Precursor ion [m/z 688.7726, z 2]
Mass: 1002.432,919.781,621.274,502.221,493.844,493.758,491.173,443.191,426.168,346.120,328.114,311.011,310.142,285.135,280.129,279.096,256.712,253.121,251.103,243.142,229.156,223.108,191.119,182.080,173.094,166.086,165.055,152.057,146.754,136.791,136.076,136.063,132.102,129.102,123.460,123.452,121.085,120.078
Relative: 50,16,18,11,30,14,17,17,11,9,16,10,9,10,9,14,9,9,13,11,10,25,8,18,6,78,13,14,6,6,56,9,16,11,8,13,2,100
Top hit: FYDETYDYGGF [near certain, 99%]
Mods: none
Calculated monoisotopic mass: 1375.5245 Da
Precursor mass error: +4.5 ppm
Explained intensity: 28%
Bonds covered: 5 of 10
Protein: Heterogeneous nuclear ribonucleoprotein K (HNRNPK, P61978)
Location: 229-239
Residues the ladder does not order: F1-D3, E4-D7
Labelled peaks: 166.086 -> y_1 +F, 223.108 -> y_2 +G, 280.129 -> y_3 +G, 443.191 -> y_4 +Y, 426.168 -> b_3 +FYD, 136.076 -> immonium Y

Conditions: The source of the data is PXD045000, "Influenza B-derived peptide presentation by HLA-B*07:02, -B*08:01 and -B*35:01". Origin (species): Homo sapiens. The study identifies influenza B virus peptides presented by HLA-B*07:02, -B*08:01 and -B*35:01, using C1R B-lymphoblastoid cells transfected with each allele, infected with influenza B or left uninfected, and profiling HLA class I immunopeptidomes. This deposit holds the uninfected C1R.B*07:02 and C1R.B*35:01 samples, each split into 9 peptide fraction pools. Sample conditions: strain: C1R.B*35:01; material: B-lymphoblastoid cells; genotype: transfected with HLA-B*35:01; treatment: uninfected; extract: HLA class I peptides immunopurified with W6/32 antibody; fraction: pool 4. The peptides were measured without protease digestion. Source instrument: Q Exactive.